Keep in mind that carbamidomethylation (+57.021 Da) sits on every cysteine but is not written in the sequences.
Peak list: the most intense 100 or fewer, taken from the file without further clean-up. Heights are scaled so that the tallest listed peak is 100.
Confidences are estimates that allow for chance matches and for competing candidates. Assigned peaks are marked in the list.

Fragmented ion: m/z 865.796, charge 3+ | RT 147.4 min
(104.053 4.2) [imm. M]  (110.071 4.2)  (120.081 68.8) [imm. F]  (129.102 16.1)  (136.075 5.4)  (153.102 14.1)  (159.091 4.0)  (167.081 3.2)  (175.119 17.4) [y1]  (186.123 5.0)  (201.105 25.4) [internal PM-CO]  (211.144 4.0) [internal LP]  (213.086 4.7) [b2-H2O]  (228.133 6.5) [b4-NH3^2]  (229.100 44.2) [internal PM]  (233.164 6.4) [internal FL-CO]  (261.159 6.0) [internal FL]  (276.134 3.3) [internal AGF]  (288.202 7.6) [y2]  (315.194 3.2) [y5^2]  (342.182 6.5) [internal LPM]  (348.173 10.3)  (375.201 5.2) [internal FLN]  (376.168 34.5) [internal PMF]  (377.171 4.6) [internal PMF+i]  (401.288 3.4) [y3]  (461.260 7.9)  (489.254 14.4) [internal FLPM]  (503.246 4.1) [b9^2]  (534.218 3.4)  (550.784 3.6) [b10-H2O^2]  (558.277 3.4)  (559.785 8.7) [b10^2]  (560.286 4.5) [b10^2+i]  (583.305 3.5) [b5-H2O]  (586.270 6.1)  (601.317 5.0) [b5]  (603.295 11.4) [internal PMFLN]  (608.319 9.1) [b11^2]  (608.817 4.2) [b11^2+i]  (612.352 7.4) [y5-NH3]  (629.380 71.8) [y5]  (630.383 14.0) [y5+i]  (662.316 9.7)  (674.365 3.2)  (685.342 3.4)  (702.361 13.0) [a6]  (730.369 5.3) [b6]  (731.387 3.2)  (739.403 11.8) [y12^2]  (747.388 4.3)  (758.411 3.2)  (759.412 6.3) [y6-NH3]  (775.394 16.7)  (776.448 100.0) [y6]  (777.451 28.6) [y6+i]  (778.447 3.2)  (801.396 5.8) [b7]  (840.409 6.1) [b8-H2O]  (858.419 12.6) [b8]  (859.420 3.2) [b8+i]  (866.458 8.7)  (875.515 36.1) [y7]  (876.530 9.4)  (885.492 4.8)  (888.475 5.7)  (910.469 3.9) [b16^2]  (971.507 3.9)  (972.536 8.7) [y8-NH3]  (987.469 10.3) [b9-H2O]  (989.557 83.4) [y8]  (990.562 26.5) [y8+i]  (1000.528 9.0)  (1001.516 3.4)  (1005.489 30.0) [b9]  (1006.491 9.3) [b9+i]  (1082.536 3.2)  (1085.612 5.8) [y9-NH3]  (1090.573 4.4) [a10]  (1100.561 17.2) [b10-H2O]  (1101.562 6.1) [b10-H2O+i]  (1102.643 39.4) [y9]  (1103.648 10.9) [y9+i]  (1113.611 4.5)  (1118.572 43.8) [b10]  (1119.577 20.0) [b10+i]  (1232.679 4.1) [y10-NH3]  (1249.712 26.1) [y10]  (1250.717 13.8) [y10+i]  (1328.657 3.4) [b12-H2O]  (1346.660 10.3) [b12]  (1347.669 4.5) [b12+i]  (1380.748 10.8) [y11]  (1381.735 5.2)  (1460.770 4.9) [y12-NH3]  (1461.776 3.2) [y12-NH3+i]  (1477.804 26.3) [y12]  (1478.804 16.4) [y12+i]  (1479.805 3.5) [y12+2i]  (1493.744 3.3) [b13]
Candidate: ETLKEEAGFLPMFLNVFPMLLR - 99%
Modifications: none | Molecular formula: C122H191N27O31S2 | Source protein: Cytochrome P450 (Cyp2d22, Q9JKY7) | Location: 214-235 | Precursor neutral mass: 2594.366 Da

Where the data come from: Sample organism: Mus musculus. Sample details: genotype: wild type; material: intestine; extract: integral membrane fraction (carbonate-extracted); time: adult. Digested with trypsin.